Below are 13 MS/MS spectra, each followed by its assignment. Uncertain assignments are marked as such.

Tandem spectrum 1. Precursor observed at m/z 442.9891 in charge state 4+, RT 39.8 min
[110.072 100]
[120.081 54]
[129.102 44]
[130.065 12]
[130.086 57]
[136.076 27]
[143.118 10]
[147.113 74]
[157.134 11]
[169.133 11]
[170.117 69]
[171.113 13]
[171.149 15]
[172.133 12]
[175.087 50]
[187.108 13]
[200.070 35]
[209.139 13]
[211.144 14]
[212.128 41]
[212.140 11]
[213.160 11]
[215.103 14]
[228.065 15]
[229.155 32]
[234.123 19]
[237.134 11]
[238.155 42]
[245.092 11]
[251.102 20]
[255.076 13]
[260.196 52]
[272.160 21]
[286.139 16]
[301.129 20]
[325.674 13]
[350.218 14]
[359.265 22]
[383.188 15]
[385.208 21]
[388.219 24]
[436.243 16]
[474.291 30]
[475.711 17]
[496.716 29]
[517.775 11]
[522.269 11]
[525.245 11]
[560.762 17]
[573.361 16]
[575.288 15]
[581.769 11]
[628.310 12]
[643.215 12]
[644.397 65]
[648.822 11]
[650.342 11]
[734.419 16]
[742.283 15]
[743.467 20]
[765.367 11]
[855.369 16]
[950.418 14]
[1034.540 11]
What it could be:
* NFDYHVLHVAVDVIK - very high
Protein: Prostaglandin G/H synthase 1 (Ptgs1, P22437)
Order not shown by the fragments: N1-H8
Assignments:
imm(H)	110.072
imm(F)	120.081
y1-H2O	129.102
y1-NH3	130.086
imm(Y)	136.076
y1	147.113
a2	234.123
b2-NH3	245.092
y2	260.196
internal AVD	286.139
internal HVL	350.218
y3	359.265
internal VAVD	385.208
y4	474.291
y5	573.361
y6	644.397
y7	743.467

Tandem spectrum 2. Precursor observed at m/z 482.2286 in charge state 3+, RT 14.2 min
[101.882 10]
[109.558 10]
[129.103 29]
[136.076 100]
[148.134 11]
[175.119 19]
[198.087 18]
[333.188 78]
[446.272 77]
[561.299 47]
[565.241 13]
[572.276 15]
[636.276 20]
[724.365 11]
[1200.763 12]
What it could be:
* KEYNADYDLSAR - moderate
* EKYNADYDLSAR - very low
More than one sequence is compatible with the scan.
Assignments, taking the likeliest candidate:
imm(Y)	136.076
y1	175.119
y3	333.188
y4	446.272
y5	561.299
y6	724.365

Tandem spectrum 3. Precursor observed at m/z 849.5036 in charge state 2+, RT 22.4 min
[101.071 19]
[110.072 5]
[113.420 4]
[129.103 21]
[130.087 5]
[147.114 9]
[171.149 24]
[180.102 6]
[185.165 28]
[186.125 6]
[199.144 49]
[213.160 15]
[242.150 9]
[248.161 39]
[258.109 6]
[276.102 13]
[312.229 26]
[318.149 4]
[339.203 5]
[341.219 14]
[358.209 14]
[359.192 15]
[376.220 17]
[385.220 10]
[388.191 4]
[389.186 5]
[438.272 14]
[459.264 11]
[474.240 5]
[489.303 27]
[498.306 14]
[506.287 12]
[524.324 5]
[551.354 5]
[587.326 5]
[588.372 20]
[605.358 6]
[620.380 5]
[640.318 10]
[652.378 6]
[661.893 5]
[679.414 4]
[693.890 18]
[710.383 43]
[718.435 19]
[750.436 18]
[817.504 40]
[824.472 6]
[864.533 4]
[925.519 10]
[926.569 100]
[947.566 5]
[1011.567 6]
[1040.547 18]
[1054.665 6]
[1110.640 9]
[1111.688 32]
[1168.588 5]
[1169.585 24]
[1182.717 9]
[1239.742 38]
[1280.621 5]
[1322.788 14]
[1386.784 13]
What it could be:
* VVIM[Oxidation]GAGKPAAVVLQTK - very high
Protein: Neutral alpha-glucosidase AB (Ganab, Q8BHN3)
Order not shown by the fragments: P9-A11
Assignments:
imm(Q)	101.071
y1-H2O	129.103
y1-NH3	130.087
y1	147.114
a2	171.149
internal VI-CO	185.165
internal GK	186.125
b2	199.144
internal VI	213.160
internal LQ	242.150
y2	248.161
internal M[Oxidation]GA	276.102
b3	312.229
internal IM[Oxidation]G	318.149
internal PAAV	339.203
internal VLQ	341.219
y3-H2O	358.209
y3-NH3	359.192
y3	376.220
internal IM[Oxidation]GA	389.186
internal PAAVV	438.272
b4	459.264
y4	489.303
b11++	506.287
internal PAAVVL	551.354
b6	587.326
y5	588.372
b13++	605.358
y13++	620.380
b14++	661.893
y14++	693.890
y15-CH4SO++	718.435
y15++	750.436
p-CH4SO++	817.504
y9	926.569
b11-CH4SO	947.566
b11	1011.567
y10	1054.665
b12	1110.640
y11	1111.688
y12	1182.717
y13	1239.742
b14	1322.788
y14	1386.784

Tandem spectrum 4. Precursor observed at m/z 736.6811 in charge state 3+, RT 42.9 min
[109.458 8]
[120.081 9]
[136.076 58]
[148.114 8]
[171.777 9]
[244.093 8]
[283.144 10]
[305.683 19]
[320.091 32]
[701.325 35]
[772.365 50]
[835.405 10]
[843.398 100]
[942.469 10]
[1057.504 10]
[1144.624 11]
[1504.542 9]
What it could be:
* AGYTDQVVIGM[Oxidation]DVAASEFYR - high
Protein: Alpha-enolase (Eno1, P17182)
Order not shown by the fragments: A1-M11, S16-R20
Assignments:
imm(F)	120.081
imm(Y)	136.076
internal DQ	244.093
internal GM[Oxidation]D	320.091
y5	701.325
y6	772.365
y7	843.398
y8	942.469
y9	1057.504

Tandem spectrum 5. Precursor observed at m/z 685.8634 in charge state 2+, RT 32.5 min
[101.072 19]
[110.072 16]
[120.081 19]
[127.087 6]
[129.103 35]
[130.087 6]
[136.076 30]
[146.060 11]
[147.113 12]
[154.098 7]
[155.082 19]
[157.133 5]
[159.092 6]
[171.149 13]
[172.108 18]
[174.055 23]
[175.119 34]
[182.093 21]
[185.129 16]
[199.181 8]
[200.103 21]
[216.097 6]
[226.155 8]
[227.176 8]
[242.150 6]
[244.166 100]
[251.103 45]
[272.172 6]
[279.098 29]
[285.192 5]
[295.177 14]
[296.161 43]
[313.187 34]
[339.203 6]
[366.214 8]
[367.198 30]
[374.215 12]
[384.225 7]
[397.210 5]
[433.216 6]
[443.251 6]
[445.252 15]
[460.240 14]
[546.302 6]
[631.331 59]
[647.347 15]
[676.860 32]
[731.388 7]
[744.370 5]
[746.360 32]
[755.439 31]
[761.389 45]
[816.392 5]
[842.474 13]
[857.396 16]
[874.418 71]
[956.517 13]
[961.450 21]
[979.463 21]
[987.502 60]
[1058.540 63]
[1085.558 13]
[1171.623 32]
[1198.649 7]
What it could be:
* QALALQDWAAQR - very high
Protein: Serine/threonine-protein kinase 16 (Stk16, O88697)
Order not shown by the fragments: Q1-A2, A10-Q11
Assignments:
a1	101.072
internal AL-CO	157.133
imm(W)	159.092
a2	172.108
y1	175.119
b2-H2O	182.093
internal AL	185.129
b2	200.103
internal LQ	242.150
a3	285.192
b3-H2O	295.177
b3-NH3	296.161
b3	313.187
b4-H2O	366.214
b4-NH3	367.198
y3	374.215
b4	384.225
y4	445.252
y5	631.331
p-H2O++	676.860
y6	746.360
y7-NH3	857.396
y7	874.418
y8	987.502
y9	1058.540
y10	1171.623

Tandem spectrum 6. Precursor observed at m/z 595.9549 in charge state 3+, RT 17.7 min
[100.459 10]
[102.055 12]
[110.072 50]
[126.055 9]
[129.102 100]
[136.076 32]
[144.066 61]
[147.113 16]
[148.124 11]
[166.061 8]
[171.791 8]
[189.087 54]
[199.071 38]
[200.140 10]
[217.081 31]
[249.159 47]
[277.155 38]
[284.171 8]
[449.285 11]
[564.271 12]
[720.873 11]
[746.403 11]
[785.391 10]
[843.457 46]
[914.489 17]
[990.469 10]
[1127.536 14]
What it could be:
* DTESLLHDENEDLKK - high
Protein: Peptide chain release factor 1-like, mitochondrial (Mtrf1l, Q8BJU9)
Order not shown by the fragments: D1-T2, S4-L6, D8-E9, N10-K14
Assignments:
imm(E)	102.055
imm(H)	110.072
y1-H2O	129.102
y1	147.113
a2	189.087
b2-H2O	199.071
b2	217.081
y9++	564.271
y12++	720.873
y6	746.403
y13++	785.391
y8	990.469
y9	1127.536

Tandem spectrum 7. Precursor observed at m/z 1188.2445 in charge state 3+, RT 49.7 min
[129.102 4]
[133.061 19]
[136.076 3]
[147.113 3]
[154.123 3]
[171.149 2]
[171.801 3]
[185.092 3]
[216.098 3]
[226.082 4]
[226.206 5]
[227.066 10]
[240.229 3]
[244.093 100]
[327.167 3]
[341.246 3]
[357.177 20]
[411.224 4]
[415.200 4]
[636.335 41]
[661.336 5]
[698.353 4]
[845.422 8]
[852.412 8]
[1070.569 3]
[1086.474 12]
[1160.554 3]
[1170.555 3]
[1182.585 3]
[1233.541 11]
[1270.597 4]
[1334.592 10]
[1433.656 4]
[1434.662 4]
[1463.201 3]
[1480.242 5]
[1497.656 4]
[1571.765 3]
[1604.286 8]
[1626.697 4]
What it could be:
* DQIPSPGLM[Oxidation]VFPKPQTALEYTFSM[Oxidation]SEPQTYK - high
Protein: Sodium/potassium-transporting ATPase subunit beta-3 (Atp1b3, P97370)
Order not shown by the fragments: D1-Q2, P4-P6, G7-L18, S23-M24, S25-E26, P27-Q28, T29-Y30
Assignments:
y1-H2O	129.102
imm(Y)	136.076
y1	147.113
internal PS	185.092
a2	216.098
b2-H2O	226.082
b2-NH3	227.066
b2	244.093
internal PQT	327.167
b3	357.177
y3	411.224
internal PGLM[Oxidation]	415.200
y5	636.335
internal PGLM[Oxidation]VF	661.336
y7	852.412
y9	1086.474
y10	1233.541
y11-CH4SO	1270.597
y11	1334.592
y12-CH4SO	1433.656
y12-CH4SO 13C	1434.662
y25++	1463.201
y12	1497.656
y13	1626.697

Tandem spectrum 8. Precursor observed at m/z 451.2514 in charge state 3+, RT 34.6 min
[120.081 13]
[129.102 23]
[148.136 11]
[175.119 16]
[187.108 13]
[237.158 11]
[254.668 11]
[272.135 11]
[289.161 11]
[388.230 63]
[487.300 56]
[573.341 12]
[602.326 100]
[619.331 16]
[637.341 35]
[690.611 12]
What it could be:
* KM[Oxidation]FTLLDVVNR - very high
Protein: Chondroitin sulfate proteoglycan 4 (Cspg4, Q8VHY0)
Order not shown by the fragments: K1-L5
Assignments:
imm(F)	120.081
y1	175.119
y2-NH3	272.135
y2	289.161
y3	388.230
y4	487.300
b5-CH4SO	573.341
y5	602.326
b5-H2O	619.331
b5	637.341

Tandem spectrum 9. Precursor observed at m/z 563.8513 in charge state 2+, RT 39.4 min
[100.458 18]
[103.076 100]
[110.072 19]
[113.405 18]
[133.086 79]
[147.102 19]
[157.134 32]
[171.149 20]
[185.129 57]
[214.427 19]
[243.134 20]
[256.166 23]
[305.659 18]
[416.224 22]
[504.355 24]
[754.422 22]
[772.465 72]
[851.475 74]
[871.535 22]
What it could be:
* ALAVGGLGSIIR - high
Protein: Actin-related protein 2/3 complex subunit 5-like protein (Arpc5l, Q9D898)
Order not shown by the fragments: A1-L2, G5-R12
Assignments:
a2	157.134
b2	185.129
b3	256.166
y8	772.465
y9	871.535

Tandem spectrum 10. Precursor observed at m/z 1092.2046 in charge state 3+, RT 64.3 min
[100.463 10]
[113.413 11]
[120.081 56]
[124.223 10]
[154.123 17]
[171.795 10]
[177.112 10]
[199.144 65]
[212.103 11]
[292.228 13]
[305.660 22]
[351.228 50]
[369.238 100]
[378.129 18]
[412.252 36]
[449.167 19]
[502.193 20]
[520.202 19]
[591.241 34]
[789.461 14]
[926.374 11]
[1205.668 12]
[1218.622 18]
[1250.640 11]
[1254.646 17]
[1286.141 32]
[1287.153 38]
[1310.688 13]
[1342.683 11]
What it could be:
* AAFDDAIAELDTLSEESYKDSTLIM[Oxidation]QLLR - low
Assignments:
imm(F)	120.081
internal FDD	378.129
internal AFDD	449.167
b5-H2O	502.193
b5	520.202
b6	591.241
y6	789.461
y10	1205.668
y21-CH4SO++	1218.622
y21++	1250.640
y22++	1286.141
y23-CH4SO++	1310.688
y23++	1342.683

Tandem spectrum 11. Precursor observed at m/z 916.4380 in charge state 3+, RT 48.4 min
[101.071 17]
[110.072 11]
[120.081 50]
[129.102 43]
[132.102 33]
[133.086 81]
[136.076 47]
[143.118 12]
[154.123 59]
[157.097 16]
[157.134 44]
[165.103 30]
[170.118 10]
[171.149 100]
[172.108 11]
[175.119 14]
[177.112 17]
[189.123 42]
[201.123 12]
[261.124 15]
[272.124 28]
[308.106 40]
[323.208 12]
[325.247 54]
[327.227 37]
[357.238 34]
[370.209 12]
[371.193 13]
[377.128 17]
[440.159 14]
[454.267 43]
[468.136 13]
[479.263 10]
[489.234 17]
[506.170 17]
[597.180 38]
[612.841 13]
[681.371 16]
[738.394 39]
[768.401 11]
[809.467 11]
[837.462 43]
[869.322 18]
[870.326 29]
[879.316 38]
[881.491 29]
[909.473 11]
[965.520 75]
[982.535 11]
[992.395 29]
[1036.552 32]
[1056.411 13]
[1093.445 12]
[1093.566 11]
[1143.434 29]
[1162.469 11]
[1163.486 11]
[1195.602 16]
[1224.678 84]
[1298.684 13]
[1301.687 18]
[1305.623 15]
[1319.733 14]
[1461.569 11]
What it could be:
* FC[Carbamidomethyl]C[Carbamidomethyl]EPAGGLTSLTEPPKGPGFGVQAGL - high
Protein: NADH dehydrogenase [ubiquinone] flavoprotein 2, mitochondrial (Ndufv2, Q9D6J6)
Order not shown by the fragments: F1-C2, P5-G8, S11-E14, P15-A25
Assignments:
imm(Q)	101.071
imm(F)	120.081
y1	132.102
y2	189.123
b2	308.106
internal PPK	323.208
y4-H2O	370.209
y4-NH3	371.193
b3	468.136
b4	597.180
y13++	612.841
b8	879.316
b9	992.395
b10	1093.445
b11-H2O	1162.469
y13	1224.678

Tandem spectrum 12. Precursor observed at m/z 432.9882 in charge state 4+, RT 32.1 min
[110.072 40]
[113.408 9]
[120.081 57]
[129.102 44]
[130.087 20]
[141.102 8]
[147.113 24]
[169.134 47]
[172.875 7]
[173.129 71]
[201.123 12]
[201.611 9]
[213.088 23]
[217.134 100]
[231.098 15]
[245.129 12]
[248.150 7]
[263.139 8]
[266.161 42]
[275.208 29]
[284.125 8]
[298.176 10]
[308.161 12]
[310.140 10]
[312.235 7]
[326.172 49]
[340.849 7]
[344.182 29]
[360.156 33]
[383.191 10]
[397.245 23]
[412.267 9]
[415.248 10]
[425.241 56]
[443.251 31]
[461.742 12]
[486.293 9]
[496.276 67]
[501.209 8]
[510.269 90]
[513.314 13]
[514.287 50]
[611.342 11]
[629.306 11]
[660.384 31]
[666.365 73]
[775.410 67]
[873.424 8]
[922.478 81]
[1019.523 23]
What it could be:
* ETIVAPVPFDFTHKK - very high
Protein: Elongation factor G, mitochondrial (Gfm1, Q8K0D5)
Order not shown by the fragments: E1-T2
Assignments:
imm(H)	110.072
imm(F)	120.081
y1-H2O	129.102
y1-NH3	130.087
y1	147.113
b2-H2O	213.088
internal PF-CO	217.134
b2	231.098
internal PF	245.129
internal HK	266.161
y2	275.208
y7+++	308.161
b3-H2O	326.172
b3	344.182
internal PFD	360.156
y3	412.267
b4-H2O	425.241
b4	443.251
y7++	461.742
a5	486.293
b5-H2O	496.276
internal DFTH	501.209
y8++	510.269
y4	513.314
b5	514.287
b6	611.342
y5	660.384
y6	775.410
y7	922.478
y8	1019.523

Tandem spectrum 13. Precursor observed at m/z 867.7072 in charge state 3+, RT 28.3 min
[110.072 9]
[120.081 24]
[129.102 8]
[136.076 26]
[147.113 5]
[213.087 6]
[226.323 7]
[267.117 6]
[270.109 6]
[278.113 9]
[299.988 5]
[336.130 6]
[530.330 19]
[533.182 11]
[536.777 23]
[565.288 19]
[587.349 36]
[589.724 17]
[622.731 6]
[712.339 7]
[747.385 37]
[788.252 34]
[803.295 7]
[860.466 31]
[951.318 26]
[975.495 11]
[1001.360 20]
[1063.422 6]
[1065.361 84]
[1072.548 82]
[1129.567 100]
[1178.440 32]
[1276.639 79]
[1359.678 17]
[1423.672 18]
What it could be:
* DM[Oxidation]HGDSEYNIM[Oxidation]FGPDIC[Carbamidomethyl]GPGTKK - very high
Protein: Calreticulin (Calr, P14211)
Order not shown by the fragments: D1-E7, P19-K22
Assignments:
imm(H)	110.072
imm(F)	120.081
y1-H2O	129.102
imm(Y)	136.076
y1	147.113
internal PD	213.087
internal GPD	270.109
internal YN	278.113
b3-CH4SO	336.130
y5	530.330
b9++	533.182
y10++	536.777
y11++	565.288
y6	587.349
b10++	589.724
y13++	712.339
y7	747.385
b7	788.252
y8	860.466
b8	951.318
y9	975.495
b9-CH4SO	1001.360
b9	1065.361
y10	1072.548
y11	1129.567
b10	1178.440
y12	1276.639
y13-CH4SO	1359.678
y13	1423.672

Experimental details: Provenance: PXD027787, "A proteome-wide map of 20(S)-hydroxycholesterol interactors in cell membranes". Sample source (organism): Mus musculus. Sample conditions: strain: NIH3T3; material: cell lysate; extract: biotinylated 20(S)-hydroxycholesterol probe pulldown. Digestion of the proteins employed trypsin. Fragmentation = HCD.